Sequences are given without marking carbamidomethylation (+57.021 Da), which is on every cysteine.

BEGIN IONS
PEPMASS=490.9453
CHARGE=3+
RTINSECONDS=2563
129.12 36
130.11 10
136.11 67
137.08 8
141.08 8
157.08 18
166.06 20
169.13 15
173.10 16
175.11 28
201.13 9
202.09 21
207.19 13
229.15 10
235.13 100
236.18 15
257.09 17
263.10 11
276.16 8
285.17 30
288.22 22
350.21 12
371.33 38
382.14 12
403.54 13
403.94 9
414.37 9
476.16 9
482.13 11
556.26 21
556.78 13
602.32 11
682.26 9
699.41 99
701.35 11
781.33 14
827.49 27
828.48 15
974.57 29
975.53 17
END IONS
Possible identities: {"YVPHFKPGKELR": "firm, 99%"}
Mods: none; Monoisotopic mass: 1469.8143 Da; Backbone bonds with an ion: 8 of 11; Source protein: Integration host factor subunit beta (ihfB, P0A6Y3); Protein's organism: Escherichia coli; Neutral mass: 1469.814 Da; Order not shown by the fragments: Y1-V2, G8-E10
Peaks accounted for: 235.13 a2+; 699.41 y6+; 136.11 imm Y; 371.33 y9+++; 974.57 y8+; 175.11 y1+; 827.49 y7+; 288.22 y2+; 556.26 y9++; 157.08 y1-H2O+; 975.53 y8+ 13C; 828.48 y7+ 13C; 350.21 y6++; 263.10 b2+; 602.32 y5+; 414.37 y7++

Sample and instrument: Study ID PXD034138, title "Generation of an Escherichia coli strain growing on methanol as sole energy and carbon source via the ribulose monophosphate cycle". Sample from Escherichia coli. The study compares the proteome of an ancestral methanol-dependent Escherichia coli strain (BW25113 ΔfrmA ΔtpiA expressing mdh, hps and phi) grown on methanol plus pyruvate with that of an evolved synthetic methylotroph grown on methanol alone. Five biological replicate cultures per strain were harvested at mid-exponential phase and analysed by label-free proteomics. Experimental condition: material: cells. Enzymatic digestion was performed using trypsin. The instrument in this experiment was Orbitrap Fusion Lumos. Fragments were measured at unit resolution, so match them within 0.5 m/z.